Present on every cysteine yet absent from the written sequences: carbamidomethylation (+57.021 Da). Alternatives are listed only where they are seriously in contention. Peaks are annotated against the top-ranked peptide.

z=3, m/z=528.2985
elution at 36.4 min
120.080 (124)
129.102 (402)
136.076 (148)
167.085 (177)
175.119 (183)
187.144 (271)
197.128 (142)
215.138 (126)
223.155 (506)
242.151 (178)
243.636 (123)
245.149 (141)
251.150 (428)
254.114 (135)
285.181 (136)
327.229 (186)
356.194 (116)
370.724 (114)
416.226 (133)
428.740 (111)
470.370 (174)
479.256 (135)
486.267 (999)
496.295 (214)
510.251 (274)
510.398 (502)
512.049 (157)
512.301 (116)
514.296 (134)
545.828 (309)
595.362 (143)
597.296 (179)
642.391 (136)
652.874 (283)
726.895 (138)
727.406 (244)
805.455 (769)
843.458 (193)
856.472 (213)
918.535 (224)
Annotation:
486.267: y(5)
243.636: y(5)^2
727.406: y(7) +LQ
251.150: b(4)^2
856.472: b(7) +NLQ
428.740: b(7)^2
129.102: y(1)-18
597.296: y(6)-17
356.194: b(3)-17
Candidates:
1. MKLQNLQLQPGNAK [35%]
2. none of these [65%]

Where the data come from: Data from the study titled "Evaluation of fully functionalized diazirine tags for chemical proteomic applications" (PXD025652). In terms of species, the sample is from Homo sapiens. Peptides were generated by digestion with trypsin. Fragmentation by HCD; spectra measured on Orbitrap Fusion Lumos.